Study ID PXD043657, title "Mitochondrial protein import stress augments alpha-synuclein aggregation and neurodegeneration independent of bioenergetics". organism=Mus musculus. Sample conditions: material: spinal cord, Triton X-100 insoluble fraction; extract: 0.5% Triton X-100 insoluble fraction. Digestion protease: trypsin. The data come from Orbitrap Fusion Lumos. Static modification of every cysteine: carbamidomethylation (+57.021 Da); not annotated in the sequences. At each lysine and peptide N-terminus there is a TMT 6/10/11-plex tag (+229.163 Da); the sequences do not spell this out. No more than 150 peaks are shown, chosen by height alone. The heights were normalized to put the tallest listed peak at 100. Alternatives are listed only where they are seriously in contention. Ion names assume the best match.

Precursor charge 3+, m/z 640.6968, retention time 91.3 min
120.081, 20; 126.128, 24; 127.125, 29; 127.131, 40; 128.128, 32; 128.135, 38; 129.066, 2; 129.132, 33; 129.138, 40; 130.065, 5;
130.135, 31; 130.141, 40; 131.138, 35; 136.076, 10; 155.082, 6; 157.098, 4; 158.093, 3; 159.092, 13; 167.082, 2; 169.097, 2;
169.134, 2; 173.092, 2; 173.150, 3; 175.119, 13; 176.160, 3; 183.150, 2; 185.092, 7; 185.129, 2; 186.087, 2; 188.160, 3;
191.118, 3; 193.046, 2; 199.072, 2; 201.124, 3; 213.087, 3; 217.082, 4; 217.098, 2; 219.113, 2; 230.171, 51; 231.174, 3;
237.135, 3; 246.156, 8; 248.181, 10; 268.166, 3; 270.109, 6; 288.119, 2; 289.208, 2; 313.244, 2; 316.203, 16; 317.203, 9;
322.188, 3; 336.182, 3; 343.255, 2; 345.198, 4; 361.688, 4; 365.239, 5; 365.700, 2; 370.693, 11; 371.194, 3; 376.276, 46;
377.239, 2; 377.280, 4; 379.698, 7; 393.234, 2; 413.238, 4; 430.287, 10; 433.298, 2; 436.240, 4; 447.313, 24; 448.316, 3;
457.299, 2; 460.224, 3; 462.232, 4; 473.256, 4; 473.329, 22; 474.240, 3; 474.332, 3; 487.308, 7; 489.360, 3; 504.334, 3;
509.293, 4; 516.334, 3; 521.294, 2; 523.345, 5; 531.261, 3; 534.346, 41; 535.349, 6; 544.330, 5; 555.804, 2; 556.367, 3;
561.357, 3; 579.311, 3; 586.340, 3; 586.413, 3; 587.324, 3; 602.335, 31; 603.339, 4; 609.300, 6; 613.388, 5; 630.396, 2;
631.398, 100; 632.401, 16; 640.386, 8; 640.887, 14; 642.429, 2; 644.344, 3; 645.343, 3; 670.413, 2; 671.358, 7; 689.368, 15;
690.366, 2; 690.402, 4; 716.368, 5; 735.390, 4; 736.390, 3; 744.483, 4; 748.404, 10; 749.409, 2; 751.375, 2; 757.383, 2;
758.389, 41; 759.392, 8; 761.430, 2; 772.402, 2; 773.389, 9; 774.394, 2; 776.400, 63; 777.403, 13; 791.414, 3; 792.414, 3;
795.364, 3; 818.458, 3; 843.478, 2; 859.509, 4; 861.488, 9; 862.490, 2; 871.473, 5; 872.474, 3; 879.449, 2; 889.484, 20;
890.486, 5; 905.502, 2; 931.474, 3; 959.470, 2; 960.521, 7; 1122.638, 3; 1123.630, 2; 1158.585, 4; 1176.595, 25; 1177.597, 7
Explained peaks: 376.276 [y(1) +K]; 447.313 [y(2) +A]; 534.346 [y(3) +S]; 631.398 [y(4) +P]; 316.203 [y(4)^2]; 744.483 [y(5) +L]; 859.509 [y(6) +D]; 430.287 [b(2) +SL]; 487.308 [b(3) +G]; 602.335 [b(4) +D]; 689.368 [b(5) +S]; 776.400 [b(6) +S]; 889.484 [b(7) +L]; 960.521 [b(8) +A]; 1176.595 [b(10) +TD]; 516.334 [y(3)-H2O]; 613.388 [y(4)-H2O]; 671.358 [b(5)-H2O]; 758.389 [b(6)-H2O]; 871.473 [b(7)-H2O]; 1158.585 [b(10)-H2O]; 289.208 [a(1)]; 748.404 [a(6)]; 861.488 [a(7)]; 155.082 [int. AT-H2O]; 157.098 [int. PS-CO]; 167.082 [int. PS-H2O]; 173.092 [int. AT]; 185.092 [int. PS]; 185.129 [int. LA]; 199.072 [int. TD-H2O]; 201.124 [int. SL]; 217.082 [int. TD]; 270.109 [int. ATD-H2O]; 288.119 [int. ATD]; 230.171 [tag ion]; 126.128 [reporter]; 127.125 [reporter]; 127.131 [reporter]; 128.128 [reporter]; 128.135 [reporter]; 129.132 [reporter]; 129.138 [reporter]; 130.135 [reporter]; 130.141 [reporter]; 131.138 [reporter]; 231.174 [tag ion isotope]; 377.280 [y(1) isotope]; 448.316 [y(2) isotope]; 535.349 [y(3) isotope]; 603.339 [b(4) isotope]; 632.401 [y(4) isotope]; 690.366 [b(5) isotope]; 749.409 [a(6) isotope]; 759.392 [b(6)-H2O isotope]; 777.403 [b(6) isotope]; 862.490 [a(7) isotope]; 872.474 [b(7)-H2O isotope]; 890.486 [b(7) isotope]; 1177.597 [b(10) isotope]
Shortlist:
  SLGDSSLATDLPSAK | 99%
Mods: only the fixed ones | Chemical formula: C77[13C]8H144N18[15N]2O29 | Theoretical neutral mass: 1919.0617 Da | Explained intensity: 73% | Neutral mass: 1919.069 Da | Residues whose order the peaks leave open: S1-L2